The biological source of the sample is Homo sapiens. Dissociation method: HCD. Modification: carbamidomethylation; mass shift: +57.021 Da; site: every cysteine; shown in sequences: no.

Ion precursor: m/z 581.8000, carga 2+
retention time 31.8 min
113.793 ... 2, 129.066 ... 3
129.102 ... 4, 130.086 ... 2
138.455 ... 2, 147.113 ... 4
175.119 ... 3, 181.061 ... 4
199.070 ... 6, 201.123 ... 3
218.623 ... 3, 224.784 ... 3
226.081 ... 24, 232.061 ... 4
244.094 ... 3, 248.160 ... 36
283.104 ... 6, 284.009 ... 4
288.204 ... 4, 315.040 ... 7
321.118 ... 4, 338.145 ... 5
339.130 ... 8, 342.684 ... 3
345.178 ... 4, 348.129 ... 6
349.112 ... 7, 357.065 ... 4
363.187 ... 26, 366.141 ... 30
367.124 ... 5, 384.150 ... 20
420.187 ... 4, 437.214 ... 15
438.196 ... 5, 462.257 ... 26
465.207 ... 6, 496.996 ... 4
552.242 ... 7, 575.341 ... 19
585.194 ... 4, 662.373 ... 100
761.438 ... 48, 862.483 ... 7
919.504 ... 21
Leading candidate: ENGTVSLVDTK
Match confidence: 0.99
Mods: none
Monoisotopic mass: 1161.5877 Da
Precursor mass error: -2.0 ppm
Bonds covered: 9 of 10
Protein's organism: Homo sapiens
Observed mass: 1161.585 Da
Residues the ladder does not order: E1-N2
Fragment matches: 662.373: y6; 761.438: y7; 248.160: y2; 462.257: y4; 363.187: y3; 226.081: b2-H2O; 919.504: y9; 384.150: b4-H2O; 575.341: y5; 862.483: y8; 283.104: b3-H2O; 345.178: y3-H2O; 129.102: y1-H2O; 147.113: y1; 244.094: b2; 201.123: int(TV); 130.086: y1-NH3